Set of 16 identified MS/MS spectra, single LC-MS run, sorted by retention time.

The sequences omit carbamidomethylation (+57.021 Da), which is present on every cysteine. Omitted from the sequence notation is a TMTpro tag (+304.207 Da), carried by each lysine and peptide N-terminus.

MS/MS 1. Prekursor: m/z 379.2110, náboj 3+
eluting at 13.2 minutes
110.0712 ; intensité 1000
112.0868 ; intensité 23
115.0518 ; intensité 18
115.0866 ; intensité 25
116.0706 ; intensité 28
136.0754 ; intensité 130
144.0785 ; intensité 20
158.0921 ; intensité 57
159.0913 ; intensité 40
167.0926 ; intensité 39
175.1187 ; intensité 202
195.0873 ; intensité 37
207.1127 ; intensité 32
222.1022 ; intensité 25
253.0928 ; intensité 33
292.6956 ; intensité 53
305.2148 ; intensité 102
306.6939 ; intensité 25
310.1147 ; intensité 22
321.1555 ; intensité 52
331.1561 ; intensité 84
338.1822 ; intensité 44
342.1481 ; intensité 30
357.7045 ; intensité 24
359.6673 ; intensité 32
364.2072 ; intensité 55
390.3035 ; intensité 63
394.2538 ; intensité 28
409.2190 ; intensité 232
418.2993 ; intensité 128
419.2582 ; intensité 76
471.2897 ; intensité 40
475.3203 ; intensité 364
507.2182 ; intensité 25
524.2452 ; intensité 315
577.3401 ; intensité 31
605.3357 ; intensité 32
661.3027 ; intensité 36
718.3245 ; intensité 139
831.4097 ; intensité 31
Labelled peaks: y1 175.12 | y2 338.18 | y3 409.22 | y4 524.25 | y5 661.30 | y5^2 331.16 | y6 718.32 | y6^2 359.67 | b1 418.30 | b2 475.32 | b3^2 306.69 | b4^2 364.21 | y1-NH3 158.09 | y2-NH3 321.16 | y4-NH3 507.22 | a1 390.30 | GH-CO internal 167.09 | GH internal 195.09 | HD internal 253.09 | GHD internal 310.11 | imm. H 110.07 | imm. R-NH3 112.09 | imm. Y 136.08 | tag ion 305.21
Proposed peptides:
  LGHDAYR [confident, 99%]
Chemical formula: C44[13C]7H79N13[15N]2O14; From protein: Protein SON (SON, P18583); Position in protein: 937-943; Taxon: Homo sapiens

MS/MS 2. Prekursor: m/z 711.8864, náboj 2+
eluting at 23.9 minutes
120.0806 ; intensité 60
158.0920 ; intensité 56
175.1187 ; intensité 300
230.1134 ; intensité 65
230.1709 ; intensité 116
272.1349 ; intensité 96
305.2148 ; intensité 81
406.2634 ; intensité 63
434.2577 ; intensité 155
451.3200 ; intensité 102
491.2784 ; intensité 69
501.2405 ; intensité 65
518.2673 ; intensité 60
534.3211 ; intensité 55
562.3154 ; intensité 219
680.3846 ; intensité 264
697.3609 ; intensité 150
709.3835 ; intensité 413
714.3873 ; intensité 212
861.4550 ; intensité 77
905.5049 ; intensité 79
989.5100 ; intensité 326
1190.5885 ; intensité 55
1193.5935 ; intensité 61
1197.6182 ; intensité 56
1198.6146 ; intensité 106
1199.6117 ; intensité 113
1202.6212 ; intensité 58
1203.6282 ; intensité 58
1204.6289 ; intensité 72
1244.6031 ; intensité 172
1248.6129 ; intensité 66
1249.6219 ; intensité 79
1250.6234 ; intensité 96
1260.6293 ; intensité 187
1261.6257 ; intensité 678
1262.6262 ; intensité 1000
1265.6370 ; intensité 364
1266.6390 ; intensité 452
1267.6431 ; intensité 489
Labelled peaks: y1 175.12 | y4 518.27 | y6 714.39 | y7 861.46 | y9 989.51 | b1 434.26 | b2 491.28 | b3 562.32 | b4 709.38 | b6 905.50 | y1-NH3 158.09 | y2-NH3 272.13 | y4-NH3 501.24 | y6-NH3 697.36 | a1 406.26 | a3 534.32 | imm. F 120.08 | tag ion 305.21
Proposed peptides:
  EGAFPVTQNR [confident, 99%]
Chemical formula: C56[13C]7H100N16[15N]2O19; From protein: Conserved oligomeric Golgi complex subunit 1 (COG1, Q8WTW3); Position in protein: 796-805; Taxon: Homo sapiens

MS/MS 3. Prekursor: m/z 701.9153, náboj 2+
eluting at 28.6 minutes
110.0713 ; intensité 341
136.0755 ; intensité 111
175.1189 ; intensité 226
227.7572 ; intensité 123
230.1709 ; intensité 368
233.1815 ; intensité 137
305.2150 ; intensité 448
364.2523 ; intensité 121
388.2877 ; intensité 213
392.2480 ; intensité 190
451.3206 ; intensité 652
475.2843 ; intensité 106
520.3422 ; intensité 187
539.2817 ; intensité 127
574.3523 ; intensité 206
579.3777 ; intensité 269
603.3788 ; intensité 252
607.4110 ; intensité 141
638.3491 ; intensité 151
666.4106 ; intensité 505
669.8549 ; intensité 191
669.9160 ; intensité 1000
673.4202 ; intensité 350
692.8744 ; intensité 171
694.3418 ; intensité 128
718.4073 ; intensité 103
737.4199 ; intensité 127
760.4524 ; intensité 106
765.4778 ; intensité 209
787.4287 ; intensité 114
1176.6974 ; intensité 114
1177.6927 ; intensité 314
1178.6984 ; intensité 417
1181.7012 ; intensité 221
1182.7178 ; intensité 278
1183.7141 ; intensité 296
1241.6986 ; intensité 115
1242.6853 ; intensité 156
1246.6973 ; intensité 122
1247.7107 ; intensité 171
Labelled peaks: y1 451.32 | y3 579.38 | y4 666.41 | y5 765.48 | b1 392.25 | b2 539.28 | b3 638.35 | b4 737.42 | b2-CH4SO 475.28 | b3-CH4SO 574.35 | b4-CH4SO 673.42 | b5-CH4SO 760.45 | a1 364.25 | precursor-CH4SO^2 669.92 | tag ion 305.22
Proposed peptides:
  SM(ox)VVSGAK [confident, 99%]
Chemical formula: C48[13C]14H109N11[15N]4O18S; From protein: DNA-directed RNA polymerase II subunit RPB1 (POLR2A, P24928); Position in protein: 768-775; Taxon: Homo sapiens

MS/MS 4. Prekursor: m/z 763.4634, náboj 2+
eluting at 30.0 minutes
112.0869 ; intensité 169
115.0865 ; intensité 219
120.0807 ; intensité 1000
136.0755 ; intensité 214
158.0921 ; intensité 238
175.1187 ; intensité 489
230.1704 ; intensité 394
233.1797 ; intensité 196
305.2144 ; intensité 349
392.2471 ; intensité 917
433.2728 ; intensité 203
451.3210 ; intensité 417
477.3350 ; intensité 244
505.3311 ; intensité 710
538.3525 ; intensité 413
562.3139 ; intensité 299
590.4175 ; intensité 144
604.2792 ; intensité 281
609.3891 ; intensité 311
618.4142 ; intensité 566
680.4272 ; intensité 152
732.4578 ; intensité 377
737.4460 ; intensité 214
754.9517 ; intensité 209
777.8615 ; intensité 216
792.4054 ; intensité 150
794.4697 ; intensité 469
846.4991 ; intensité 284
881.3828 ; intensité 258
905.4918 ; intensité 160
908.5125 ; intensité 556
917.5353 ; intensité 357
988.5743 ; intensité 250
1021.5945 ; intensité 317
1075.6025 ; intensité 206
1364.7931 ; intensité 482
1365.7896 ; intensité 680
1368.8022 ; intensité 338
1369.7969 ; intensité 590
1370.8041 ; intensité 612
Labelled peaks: y1 451.32 | y2 538.35 | y3 609.39 | y4 680.43 | y5 737.45 | y6 794.47 | y7 908.51 | y8 1021.59 | b1 392.25 | b2 505.33 | b3 618.41 | b4 732.46 | b6 846.50 | b7 917.54 | b8 988.57 | b9 1075.60 | a2 477.34 | a3 590.42 | precursor-NH3^2 754.95 | tag ion 305.21
Proposed peptides:
  SIINGGAASK [confident, 99%]
Chemical formula: C54[13C]14H118N14[15N]4O20; From protein: Partitioning defective 3 homolog (PARD3, Q8TEW0); Position in protein: 623-632; Taxon: Homo sapiens

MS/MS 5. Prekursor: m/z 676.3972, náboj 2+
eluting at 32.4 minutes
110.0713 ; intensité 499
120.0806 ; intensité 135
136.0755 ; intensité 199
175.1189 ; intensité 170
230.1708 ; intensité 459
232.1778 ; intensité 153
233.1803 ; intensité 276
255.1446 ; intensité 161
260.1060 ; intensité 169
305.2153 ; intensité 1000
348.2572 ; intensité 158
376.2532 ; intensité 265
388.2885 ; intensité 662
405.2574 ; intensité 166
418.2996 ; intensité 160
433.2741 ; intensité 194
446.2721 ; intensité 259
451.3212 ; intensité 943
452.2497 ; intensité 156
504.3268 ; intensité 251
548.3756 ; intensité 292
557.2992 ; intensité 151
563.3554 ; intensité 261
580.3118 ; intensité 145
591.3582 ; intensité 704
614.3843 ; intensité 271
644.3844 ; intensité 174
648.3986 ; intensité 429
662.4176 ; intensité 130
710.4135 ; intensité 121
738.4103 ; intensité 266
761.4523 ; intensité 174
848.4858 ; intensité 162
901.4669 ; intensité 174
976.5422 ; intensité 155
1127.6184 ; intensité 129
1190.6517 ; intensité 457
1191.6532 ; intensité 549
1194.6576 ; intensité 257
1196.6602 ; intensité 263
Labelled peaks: y1 451.32 | y2 614.38 | y3 761.45 | y4 848.49 | y6 976.54 | b1 376.25 | b2 433.27 | b5 738.41 | b6 901.47 | a1 348.26 | a5 710.41 | imm. F 120.08 | imm. Y 136.08 | tag ion 305.22
Proposed peptides:
  AGASFYK [confident, 98%]
Chemical formula: C51[13C]14H100N10[15N]4O16; From protein: UDP-glucose:glycoprotein glucosyltransferase 2 (UGGT2, Q9NYU1); Position in protein: 605-611; Taxon: Homo sapiens

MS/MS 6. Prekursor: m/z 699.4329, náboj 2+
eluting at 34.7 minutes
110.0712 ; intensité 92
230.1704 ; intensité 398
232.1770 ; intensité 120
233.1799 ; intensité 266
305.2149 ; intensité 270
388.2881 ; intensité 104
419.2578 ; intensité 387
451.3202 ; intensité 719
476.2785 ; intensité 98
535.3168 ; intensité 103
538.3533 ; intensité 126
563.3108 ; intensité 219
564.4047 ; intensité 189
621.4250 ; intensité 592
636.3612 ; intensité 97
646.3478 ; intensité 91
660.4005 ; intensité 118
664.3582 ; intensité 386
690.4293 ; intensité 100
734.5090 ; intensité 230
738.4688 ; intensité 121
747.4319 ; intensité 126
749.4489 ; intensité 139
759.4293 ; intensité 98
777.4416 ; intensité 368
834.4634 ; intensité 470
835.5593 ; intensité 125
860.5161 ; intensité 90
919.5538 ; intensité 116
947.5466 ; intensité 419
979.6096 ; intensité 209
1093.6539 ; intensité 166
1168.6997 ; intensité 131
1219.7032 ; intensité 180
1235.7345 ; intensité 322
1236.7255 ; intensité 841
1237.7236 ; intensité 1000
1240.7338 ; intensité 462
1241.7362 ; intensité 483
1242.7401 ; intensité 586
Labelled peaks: y1 451.32 | y2 564.40 | y3 621.43 | y4 734.51 | y5 835.56 | y7 979.61 | b1 419.26 | b2 476.28 | b3 563.31 | b4 664.36 | b5 777.44 | b6 834.46 | b7 947.55 | b4-H2O 646.35 | b5-H2O 759.43 | a3 535.32 | a4 636.36 | a5 749.45 | a7 919.55 | precursor-H2O^2 690.43 | tag ion 305.21
Proposed peptides:
  NGSTLGLK [confident, 99%]
Chemical formula: C49[13C]14H110N12[15N]4O18; From protein: Ubiquitin carboxyl-terminal hydrolase 36 (USP36, Q9P275); Position in protein: 492-499; Taxon: Homo sapiens

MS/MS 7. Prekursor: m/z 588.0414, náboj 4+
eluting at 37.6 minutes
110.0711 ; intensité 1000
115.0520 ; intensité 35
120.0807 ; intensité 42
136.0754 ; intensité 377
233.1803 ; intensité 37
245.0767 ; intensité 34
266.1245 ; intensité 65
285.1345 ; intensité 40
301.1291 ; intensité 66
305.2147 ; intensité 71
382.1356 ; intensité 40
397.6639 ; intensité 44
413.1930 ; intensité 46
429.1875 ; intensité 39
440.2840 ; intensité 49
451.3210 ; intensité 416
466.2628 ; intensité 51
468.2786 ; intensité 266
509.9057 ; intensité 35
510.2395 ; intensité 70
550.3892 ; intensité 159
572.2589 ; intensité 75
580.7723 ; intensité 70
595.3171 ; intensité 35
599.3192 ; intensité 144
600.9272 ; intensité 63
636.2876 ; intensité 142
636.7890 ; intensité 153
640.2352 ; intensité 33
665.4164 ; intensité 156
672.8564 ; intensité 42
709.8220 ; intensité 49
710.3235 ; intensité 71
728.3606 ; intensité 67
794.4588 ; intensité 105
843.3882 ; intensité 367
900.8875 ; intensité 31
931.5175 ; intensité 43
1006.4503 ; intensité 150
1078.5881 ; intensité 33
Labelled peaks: y1 451.32 | y2 550.39 | y3 665.42 | y4 794.46 | y5 931.52 | y5^2 466.26 | y6 1078.59 | b1 468.28 | b2 599.32 | b3 728.36 | b4 843.39 | b5 1006.45 | b6^2 572.26 | b7^2 636.29 | b8^2 709.82 | y7-NH3^2 595.32 | a1 440.28 | ED internal 245.08 | HQ internal 266.12 | FH internal 285.13 | YH internal 301.13 | HED internal 382.14 | HQF internal 413.19 | YHQ internal 429.19 | imm. H 110.07 | imm. F 120.08 | imm. Y 136.08 | tag ion 305.21 | b7^2 13C 636.79 | b8^2 13C 710.32
Proposed peptides:
  YMEDYHQFHEDVK [confident, 99%]
Chemical formula: C94[13C]14H155N21[15N]4O31S; From protein: Periplakin (PPL, O60437); Position in protein: 318-330; Taxon: Homo sapiens

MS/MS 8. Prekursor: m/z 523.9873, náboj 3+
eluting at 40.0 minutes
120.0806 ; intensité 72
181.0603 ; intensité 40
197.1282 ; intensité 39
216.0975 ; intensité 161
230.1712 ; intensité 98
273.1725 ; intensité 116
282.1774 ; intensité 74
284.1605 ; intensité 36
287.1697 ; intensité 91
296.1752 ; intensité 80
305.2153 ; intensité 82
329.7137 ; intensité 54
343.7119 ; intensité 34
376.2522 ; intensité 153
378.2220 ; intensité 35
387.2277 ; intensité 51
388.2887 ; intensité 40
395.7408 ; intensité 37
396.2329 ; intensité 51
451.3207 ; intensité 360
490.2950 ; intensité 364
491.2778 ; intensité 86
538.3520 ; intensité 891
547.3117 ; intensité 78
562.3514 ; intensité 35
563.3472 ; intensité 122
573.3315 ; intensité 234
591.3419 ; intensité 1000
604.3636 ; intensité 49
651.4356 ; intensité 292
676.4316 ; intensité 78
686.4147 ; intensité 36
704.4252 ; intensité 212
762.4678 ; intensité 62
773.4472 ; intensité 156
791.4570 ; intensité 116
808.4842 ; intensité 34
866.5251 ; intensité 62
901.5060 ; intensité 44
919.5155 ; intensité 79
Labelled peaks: y1 451.32 | y2 538.35 | y3 651.44 | y5 866.53 | b1 376.25 | b2 490.30 | b3 591.34 | b4 704.43 | b5 791.46 | b6 919.52 | y4-NH3 762.47 | b3-H2O 573.33 | b4-H2O 686.41 | b5-H2O 773.45 | b6-H2O 901.51 | a3 563.35 | a4 676.43 | NT internal 216.10 | tag ion 305.22
Proposed peptides:
  ANTLSQLSK [confident, 99%]
Chemical formula: C56[13C]14H122N14[15N]4O21; From protein: Ras GTPase-activating-like protein IQGAP2 (IQGAP2, Q13576); Position in protein: 1267-1275; Taxon: Homo sapiens

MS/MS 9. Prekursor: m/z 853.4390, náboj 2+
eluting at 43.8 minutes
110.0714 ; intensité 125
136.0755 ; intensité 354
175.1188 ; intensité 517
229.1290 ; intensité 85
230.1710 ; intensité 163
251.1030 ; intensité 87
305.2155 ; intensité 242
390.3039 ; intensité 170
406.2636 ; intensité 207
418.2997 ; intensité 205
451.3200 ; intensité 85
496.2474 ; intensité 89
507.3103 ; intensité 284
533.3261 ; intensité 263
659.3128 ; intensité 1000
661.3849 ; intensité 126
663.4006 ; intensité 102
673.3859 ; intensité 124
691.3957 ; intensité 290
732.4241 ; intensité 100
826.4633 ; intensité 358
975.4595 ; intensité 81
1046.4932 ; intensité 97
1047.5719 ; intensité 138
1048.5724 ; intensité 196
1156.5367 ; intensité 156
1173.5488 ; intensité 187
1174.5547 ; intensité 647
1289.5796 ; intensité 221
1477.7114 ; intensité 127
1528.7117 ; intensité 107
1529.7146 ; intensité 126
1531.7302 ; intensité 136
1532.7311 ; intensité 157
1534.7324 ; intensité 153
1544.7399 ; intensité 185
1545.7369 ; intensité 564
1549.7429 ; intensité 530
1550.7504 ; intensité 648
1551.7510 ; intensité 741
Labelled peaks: y1 175.12 | y4 496.25 | y5 659.31 | y10 1173.55 | b1 418.30 | b2 533.33 | b3 661.38 | b4 732.42 | b7 1047.57 | b11 1531.73 | y2-NH3 229.13 | y10-NH3 1156.54 | a1 390.30 | imm. Y 136.08 | tag ion 305.22 | b11 13C 1532.73
Proposed peptides:
  IDQASLDYSYAR [confident, 99%]
Chemical formula: C69[13C]7H117N17[15N]2O25; From protein: RAB6-interacting golgin (GORAB, Q5T7V8); Position in protein: 210-221; Taxon: Homo sapiens

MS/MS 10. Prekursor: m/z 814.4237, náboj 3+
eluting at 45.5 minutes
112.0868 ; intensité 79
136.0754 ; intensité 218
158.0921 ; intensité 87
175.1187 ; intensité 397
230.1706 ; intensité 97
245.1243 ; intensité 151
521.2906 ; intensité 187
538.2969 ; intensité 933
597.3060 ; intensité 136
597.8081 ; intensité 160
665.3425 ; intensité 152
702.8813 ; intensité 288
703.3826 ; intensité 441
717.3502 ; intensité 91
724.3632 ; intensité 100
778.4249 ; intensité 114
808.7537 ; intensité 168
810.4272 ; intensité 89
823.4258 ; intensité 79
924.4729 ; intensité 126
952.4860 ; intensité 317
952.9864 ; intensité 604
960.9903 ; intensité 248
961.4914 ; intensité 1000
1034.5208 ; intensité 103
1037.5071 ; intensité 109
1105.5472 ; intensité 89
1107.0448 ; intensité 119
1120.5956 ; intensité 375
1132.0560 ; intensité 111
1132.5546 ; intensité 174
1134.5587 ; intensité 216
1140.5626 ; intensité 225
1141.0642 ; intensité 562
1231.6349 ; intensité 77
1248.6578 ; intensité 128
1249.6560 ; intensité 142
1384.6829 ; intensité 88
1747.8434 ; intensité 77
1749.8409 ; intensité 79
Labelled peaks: y1 175.12 | y4 538.30 | y6 724.36 | y7 823.43 | y8 924.47 | y10 1120.60 | y11 1248.66 | y12^2 702.88 | y18^2 960.99 | b2 521.29 | b4 665.34 | b5 778.42 | b8 1037.51 | b9^2 597.31 | b16^2 952.49 | y1-NH3 158.09 | y2-NH3 245.12 | y11-NH3 1231.63 | precursor-NH3^3 808.75 | imm. R-NH3 112.09 | imm. Y 136.08 | b9^2 13C 597.81 | y12^2 13C 703.38 | b16^2 13C 952.99 | y11 13C 1249.66
Proposed peptides:
  TDGSISGDRQPVTVADYISR [confident, 99%]
Chemical formula: C97[13C]7H170N28[15N]2O37; From protein: RNA-binding protein FXR2 (FXR2, P51116); Position in protein: 598-617; Taxon: Homo sapiens

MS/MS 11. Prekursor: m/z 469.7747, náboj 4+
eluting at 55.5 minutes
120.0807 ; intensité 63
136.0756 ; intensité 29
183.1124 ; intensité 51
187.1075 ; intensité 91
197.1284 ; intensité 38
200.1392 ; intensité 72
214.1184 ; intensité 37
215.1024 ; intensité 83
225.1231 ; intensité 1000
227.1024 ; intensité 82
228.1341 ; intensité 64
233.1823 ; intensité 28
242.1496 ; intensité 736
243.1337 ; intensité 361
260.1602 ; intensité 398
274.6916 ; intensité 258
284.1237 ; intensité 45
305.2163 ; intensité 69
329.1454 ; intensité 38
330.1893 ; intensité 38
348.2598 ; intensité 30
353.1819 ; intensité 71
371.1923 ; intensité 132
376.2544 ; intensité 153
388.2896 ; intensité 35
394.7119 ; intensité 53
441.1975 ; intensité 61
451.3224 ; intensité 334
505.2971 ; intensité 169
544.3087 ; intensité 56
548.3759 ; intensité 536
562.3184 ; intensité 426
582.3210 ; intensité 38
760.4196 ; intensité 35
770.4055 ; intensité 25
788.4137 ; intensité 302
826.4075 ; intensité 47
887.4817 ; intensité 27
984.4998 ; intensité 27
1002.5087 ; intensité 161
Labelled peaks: y1 451.32 | y2 548.38 | y2^2 274.69 | b1 376.25 | b2 505.30 | b3 562.32 | b5 788.41 | b6 887.48 | b7 1002.51 | b3-H2O 544.31 | b5-H2O 770.41 | b7-H2O 984.50 | a1 348.26 | a5 760.42 | EGP internal 284.12 | DVN internal 329.15 | PEVD internal 441.20 | tag ion 305.22
Proposed peptides:
  AEGPEVDVNLPK [confident, 99%]
Chemical formula: C71[13C]14H140N16[15N]4O26; From protein: Neuroblast differentiation-associated protein AHNAK (AHNAK, Q09666); Taxon: Homo sapiens

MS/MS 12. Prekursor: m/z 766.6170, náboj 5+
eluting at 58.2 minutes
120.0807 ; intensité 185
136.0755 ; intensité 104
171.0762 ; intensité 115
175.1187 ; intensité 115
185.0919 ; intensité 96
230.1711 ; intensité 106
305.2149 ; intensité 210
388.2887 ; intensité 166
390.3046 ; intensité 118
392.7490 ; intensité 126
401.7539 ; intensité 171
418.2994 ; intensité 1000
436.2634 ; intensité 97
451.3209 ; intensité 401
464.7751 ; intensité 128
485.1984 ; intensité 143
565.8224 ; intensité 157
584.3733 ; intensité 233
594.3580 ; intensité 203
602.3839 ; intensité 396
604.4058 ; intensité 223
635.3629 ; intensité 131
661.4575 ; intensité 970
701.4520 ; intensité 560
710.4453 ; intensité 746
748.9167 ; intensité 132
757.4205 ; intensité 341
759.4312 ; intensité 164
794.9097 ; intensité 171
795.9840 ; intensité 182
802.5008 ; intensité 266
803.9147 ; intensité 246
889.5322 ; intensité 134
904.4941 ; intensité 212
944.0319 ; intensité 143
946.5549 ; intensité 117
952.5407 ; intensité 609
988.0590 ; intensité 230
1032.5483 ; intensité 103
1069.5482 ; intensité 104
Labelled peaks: y1 451.32 | y3 661.46 | y5^2 604.41 | y7^2 710.45 | y9^2 795.98 | y12^2 952.54 | y12^3 635.36 | y13^2 988.06 | b1 418.30 | b3 602.38 | b4 701.45 | b5 802.50 | b6 889.53 | b7 946.55 | y12-NH3^2 944.03 | b3-H2O 584.37 | a1 390.30 | PS internal 185.09 | PTDGN internal 485.20 | PDNK internal 759.43 | tag ion 305.21
Proposed peptides:
  IPSVTSGTTSSSNTMVAPTDGNPDNKPIK [probable, 90%]
Chemical formula: C145[13C]21H277N37[15N]6O56S; From protein: Protein furry homolog-like (FRYL, O94915); Position in protein: 1473-1501; Taxon: Homo sapiens

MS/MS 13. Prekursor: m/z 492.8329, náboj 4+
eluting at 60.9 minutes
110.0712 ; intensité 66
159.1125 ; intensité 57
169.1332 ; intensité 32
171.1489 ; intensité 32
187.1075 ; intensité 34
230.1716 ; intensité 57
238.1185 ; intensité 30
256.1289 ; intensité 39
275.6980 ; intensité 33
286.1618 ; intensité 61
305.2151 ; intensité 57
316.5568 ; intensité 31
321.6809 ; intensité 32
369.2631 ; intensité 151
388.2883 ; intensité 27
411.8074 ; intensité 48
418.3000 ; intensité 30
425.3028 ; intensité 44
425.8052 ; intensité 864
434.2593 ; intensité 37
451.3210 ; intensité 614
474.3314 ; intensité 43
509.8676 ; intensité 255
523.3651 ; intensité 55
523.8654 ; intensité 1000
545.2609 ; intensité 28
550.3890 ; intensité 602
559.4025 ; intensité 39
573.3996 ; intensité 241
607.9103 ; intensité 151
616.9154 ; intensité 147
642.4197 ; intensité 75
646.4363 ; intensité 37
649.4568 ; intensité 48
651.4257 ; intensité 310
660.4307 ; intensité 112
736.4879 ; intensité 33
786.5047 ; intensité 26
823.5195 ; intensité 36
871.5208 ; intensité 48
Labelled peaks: y1 451.32 | y2 550.39 | y2^2 275.70 | y3 649.46 | y4 736.49 | y5 823.52 | b1^2 369.26 | b2^2 425.81 | b3^2 474.33 | b4^2 523.87 | b5^2 573.40 | b6^2 616.92 | b7^2 660.43 | b6-H2O^2 607.91 | b7-H2O^2 651.43 | VS-CO internal 159.11 | VS internal 187.11 | tag ion 305.22
Proposed peptides:
  KLPVVSSVVK [confident, 99%]
Chemical formula: C73[13C]21H165N15[15N]6O22; From protein: Zinc finger CCCH domain-containing protein 14 (ZC3H14, Q6PJT7); Position in protein: 295-304; Taxon: Homo sapiens

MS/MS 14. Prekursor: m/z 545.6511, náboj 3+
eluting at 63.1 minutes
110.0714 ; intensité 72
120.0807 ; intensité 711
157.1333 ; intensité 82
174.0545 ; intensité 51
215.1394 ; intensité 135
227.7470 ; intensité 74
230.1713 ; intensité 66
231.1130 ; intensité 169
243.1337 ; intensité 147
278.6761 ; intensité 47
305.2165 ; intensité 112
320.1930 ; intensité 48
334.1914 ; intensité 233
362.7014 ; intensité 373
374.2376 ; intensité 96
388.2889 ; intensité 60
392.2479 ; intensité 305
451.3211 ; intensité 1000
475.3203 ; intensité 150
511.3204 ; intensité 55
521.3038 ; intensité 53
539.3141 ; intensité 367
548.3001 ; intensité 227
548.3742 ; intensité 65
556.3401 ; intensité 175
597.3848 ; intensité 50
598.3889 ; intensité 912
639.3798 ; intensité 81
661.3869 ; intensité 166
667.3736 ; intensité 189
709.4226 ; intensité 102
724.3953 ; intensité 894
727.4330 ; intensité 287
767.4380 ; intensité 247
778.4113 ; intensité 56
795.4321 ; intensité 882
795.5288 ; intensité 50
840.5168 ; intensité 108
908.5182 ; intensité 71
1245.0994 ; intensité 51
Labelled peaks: y1 451.32 | y2 598.39 | y3 727.43 | y4 840.52 | b1 392.25 | b2 539.31 | b3 667.37 | b4 724.40 | b5 795.43 | b6 908.52 | y3-H2O 709.42 | b2-H2O 521.30 | b5-NH3 778.41 | a2 511.32 | a3 639.38 | a5 767.44 | LE-CO internal 215.14 | LE internal 243.13 | imm. F 120.08 | tag ion 305.22
Proposed peptides:
  SFQGALEFK [confident, 99%]
Chemical formula: C64[13C]14H121N13[15N]4O20; From protein: ATP-binding cassette sub-family B member 10, mitochondrial (ABCB10, Q9NRK6); Position in protein: 487-495; Taxon: Homo sapiens

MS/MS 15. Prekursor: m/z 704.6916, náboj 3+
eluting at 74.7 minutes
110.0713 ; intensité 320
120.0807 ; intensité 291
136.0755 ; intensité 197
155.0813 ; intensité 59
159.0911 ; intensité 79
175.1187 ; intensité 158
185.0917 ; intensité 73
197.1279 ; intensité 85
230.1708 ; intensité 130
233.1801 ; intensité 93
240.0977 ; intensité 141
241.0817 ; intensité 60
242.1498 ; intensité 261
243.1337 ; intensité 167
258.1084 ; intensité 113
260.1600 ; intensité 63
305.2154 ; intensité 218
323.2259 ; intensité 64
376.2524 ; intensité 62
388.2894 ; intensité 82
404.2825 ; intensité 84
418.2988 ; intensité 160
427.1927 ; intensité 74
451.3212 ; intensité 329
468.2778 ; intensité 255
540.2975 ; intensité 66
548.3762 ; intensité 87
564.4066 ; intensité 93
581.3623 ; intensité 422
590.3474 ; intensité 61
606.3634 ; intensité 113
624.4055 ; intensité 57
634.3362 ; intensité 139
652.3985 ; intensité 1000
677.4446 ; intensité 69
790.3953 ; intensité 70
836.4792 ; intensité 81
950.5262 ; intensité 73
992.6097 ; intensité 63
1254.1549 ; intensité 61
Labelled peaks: y2 260.16 | b1 468.28 | b2 581.36 | b3 652.40 | b5 836.48 | b6 950.53 | y2-H2O 242.15 | y2-NH3 243.13 | a3 624.41 | PSNQ internal 427.19 | imm. Y 136.08 | tag ion 305.22
Proposed peptides:
  YLAPSNQSVEQEAMQL [probable, 90%]
Chemical formula: C85[13C]7H147N21[15N]2O31S; From protein: GPN-loop GTPase 2 (GPN2, Q9H9Y4); Position in protein: 295-310; Taxon: Homo sapiens

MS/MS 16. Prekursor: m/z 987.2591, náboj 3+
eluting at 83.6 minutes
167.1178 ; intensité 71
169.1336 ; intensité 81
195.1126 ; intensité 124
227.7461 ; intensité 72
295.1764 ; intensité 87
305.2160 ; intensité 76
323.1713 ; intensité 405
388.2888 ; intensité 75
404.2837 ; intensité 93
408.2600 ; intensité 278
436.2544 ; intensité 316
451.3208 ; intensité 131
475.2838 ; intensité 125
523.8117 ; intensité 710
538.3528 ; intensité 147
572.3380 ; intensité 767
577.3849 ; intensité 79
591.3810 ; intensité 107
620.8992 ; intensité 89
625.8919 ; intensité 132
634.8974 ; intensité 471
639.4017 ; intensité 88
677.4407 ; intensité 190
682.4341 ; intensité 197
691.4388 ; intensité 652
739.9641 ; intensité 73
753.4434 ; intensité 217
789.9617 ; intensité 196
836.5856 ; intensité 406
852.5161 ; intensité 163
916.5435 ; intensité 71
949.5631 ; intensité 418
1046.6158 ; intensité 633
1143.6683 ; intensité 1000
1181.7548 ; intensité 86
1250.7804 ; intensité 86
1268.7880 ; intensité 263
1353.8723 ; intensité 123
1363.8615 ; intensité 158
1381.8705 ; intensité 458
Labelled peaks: y1 451.32 | y2 538.35 | y3 639.40 | y4 753.44 | y5 852.52 | y6 949.56 | y6^2 475.28 | y7 1046.62 | y7^2 523.81 | y8 1143.67 | y8^2 572.34 | y12^2 789.96 | b1 404.28 | b2 836.59 | b5 1181.75 | b5^2 591.38 | b6 1268.79 | b6^2 634.90 | b7 1381.87 | b7^2 691.44 | b8^2 739.96 | b6-H2O 1250.78 | b6-H2O^2 625.89 | b7-H2O 1363.86 | b7-H2O^2 682.43 | a7 1353.87 | PP-CO internal 167.12 | PP internal 195.11 | PPQ internal 323.17 | LPPQ internal 436.25 | tag ion 305.22
Proposed peptides:
  VKPTFSLPPQLPPPVNTSK [probable, 90%]
Chemical formula: C120[13C]21H230N26[15N]6O35; From protein: DNA-directed RNA polymerase, mitochondrial (POLRMT, O00411); Position in protein: 354-372; Taxon: Homo sapiens

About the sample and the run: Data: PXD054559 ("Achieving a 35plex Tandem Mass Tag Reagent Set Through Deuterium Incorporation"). Derived from Homo sapiens. Sample details: material: cells. Digestion protease: trypsin. The peptide ions were fragmented by HCD.